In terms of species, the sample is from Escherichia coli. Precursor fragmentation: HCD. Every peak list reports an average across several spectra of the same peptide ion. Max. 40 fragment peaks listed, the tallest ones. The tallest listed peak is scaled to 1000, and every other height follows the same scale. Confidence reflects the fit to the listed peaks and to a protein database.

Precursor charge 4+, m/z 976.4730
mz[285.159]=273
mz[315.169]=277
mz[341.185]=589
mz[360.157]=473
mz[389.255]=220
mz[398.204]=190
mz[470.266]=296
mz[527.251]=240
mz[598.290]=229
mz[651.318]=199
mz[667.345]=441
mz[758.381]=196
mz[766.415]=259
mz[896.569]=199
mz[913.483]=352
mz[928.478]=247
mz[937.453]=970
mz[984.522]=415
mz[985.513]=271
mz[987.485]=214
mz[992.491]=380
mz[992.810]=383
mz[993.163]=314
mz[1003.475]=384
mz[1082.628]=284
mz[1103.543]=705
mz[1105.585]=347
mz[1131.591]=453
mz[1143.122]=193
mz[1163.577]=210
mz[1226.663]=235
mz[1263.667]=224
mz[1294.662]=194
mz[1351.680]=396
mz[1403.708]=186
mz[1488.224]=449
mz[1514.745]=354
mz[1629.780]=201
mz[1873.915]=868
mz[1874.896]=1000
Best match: SGVATEAVNVPGGWKNDTFVPFDYGYFAFVYDKNK
Estimated confidence: 90%
PTMs: none | Elemental formula: C184H256N42O53 | Monoisotopic mass: 3901.8628 Da | Explained intensity: 67% | Cleavages seen: 13 of 34
Ions assigned: 285.159: int. AVN, 315.169: b4, 360.157: int. PFD, 389.255: y3, 398.204: b5-H2O, 527.251: b6-H2O, 598.290: b7-H2O, 667.345: y5, 766.415: y6, 913.483: y7, 928.478: b10, 937.453: y15++, 984.522: y8, 985.513: y8 isotope, 992.491: y25+++, 992.810: y25+++ isotope, 1131.591: y9, 1294.662: y10, 1351.680: y11, 1488.224: y25++, 1514.745: y12, 1629.780: y13, 1873.915: y15, 1874.896: y15 isotope